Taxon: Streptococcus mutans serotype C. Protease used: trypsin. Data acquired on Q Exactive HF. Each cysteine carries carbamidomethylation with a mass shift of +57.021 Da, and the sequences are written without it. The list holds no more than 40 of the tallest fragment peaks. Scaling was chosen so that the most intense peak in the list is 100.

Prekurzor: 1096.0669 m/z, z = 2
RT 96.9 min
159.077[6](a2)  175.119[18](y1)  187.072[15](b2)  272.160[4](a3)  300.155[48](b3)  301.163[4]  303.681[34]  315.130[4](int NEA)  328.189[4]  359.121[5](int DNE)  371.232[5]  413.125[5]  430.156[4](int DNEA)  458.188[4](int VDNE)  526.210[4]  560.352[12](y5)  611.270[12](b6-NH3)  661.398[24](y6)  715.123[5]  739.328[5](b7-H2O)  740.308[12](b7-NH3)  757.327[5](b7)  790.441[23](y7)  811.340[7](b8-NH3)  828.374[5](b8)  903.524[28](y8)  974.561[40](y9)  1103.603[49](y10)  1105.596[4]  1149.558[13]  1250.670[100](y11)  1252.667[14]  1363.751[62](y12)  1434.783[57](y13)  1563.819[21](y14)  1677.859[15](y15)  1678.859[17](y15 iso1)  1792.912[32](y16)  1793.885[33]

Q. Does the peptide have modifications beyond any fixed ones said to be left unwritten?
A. The answer is no.

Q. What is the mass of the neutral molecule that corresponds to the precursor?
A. That works out to 2190.119 Da: (m/z − 1.00728) × 2.

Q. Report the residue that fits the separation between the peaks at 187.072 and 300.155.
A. The peaks are 113.083 apart, matching leucine or isoleucine (L/I) with residue mass 113.084.

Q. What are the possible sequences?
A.
* GELVDNEALFEALETGTVKR (0.99)

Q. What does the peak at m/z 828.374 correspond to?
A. m/z 828.374 = b8; the first 8 residues (GELVDNEA), charge 1+.

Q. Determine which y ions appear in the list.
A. y1, y5, y6, y7, y8, y9, y10, y11, y12, y13, y14, y15 and y16.

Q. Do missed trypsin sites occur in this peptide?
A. Yes: after K19 (1 in all).